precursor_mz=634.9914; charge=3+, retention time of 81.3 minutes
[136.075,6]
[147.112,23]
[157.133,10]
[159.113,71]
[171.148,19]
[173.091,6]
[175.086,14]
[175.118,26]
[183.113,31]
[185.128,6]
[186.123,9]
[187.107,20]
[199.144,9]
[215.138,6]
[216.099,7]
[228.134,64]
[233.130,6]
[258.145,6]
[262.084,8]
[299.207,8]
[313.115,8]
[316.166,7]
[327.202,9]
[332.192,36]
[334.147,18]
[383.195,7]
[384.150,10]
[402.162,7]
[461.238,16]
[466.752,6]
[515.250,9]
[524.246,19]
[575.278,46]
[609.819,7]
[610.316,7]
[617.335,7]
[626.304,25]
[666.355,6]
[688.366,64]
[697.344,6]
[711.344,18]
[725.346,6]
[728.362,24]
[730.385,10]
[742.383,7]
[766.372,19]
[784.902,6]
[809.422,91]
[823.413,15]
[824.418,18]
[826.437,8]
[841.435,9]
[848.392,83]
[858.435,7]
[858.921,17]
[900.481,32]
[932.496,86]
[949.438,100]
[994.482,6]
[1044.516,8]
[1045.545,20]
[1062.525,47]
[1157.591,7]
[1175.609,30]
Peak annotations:
ion	m/z
y8	949.438
y7	848.392
b3	228.134
y6	688.366
y9	1062.525
y5	575.278
y3	332.192
y10	1175.609
b8	728.362
y1	147.112
VV-CO internal	171.148
b9-NH3	824.418
y4	461.238
AL-CO internal	157.133
b9	841.435
VV internal	199.144
b4	327.202
TC(+57.02) internal	262.084
y9-H2O	1044.516
a4	299.207
y10-H2O	1157.591
NT internal	216.099
DNTA internal	402.162
TA internal	173.091
LT internal	215.138
y2-NH3	258.145
AL internal	185.128
Interpretation: GAVVDNTALLTC(+57.02)LNEGQK 99%
Modifications: carbamidomethylation on C12; Formula: C79H135N23O29S; Intensity explained: 50%; Backbone bonds with an ion: 11 of 17; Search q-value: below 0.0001; Neutral mass: 1901.952 Da

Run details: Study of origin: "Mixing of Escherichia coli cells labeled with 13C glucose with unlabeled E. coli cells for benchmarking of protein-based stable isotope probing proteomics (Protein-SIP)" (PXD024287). The sample analysed here came from Escherichia coli. Conditions of this sample: strain: K-12; material: cell pellet; medium: M9 minimal medium with glucose. The digesting enzyme was trypsin. The mass spectrometer used was Q Exactive Plus, with HCD as the fragmentation method.